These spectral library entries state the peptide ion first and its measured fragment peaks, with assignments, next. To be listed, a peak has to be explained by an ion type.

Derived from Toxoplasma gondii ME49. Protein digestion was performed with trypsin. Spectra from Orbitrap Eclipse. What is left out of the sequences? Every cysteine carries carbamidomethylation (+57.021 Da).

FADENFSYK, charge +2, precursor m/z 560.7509
120.080; 999 <imm(F)>
902.392; 615 <y7>
191.118; 391 <a2>
973.428; 357 <y8>
787.366; 169 <y6>
397.210; 148 <y3>
219.113; 145 <b2>
658.320; 104 <y5>
310.177; 72 <y2>
147.112; 68 <y1>
129.102; 62 <y1-18>
884.368; 54 <y7-18>
544.276; 42 <y4>
506.188; 42 <internal-DENF>
577.232; 34 <b5>
334.140; 34 <b3>
359.120; 32 <internal-DEN>
187.072; 30 <internal-AD>
130.086; 30 <y1-17>
136.076; 25 <imm(Y)>
84.081; 25 <imm(K-17)>
84.044; 16 <imm(E-18)>
Confidence in the match: 0.99

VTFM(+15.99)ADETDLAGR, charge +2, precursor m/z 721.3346
947.445; 999 <y9>
876.410; 539 <y8>
1094.478; 306 <y10>
120.081; 265 <imm(F)>
761.381; 262 <y7>
1030.487; 197 <y10-64>
1241.547; 190 <y11>
632.339; 174 <y6>
1177.553; 170 <y11-64>
330.182; 153 <b3-18>
589.281; 145 <y11-64^2+>
416.260; 140 <y4>
185.129; 131 <internal-LA>
621.280; 129 <y11^2+>
689.336; 113 <parent-64^2+>
295.112; 97 <internal-FM(+15.99)>
303.177; 95 <y3>
743.367; 90 <y7-18>
173.128; 89 <a2>
531.289; 83 <y5>
221.129; 76 <internal-TF-28>
183.113; 74 <b2-18>
547.741; 72 <y10^2+>
201.124; 71 <b2>
671.811; 65 <y12^2+>
348.188; 61 <b3>
175.119; 60 <y1>
249.125; 54 <internal-TF>
396.159; 53 <internal-TFM(+15.99)>
515.746; 51 <y10-64^2+>
157.133; 46 <internal-LA-28>
Confidence in the match: 0.99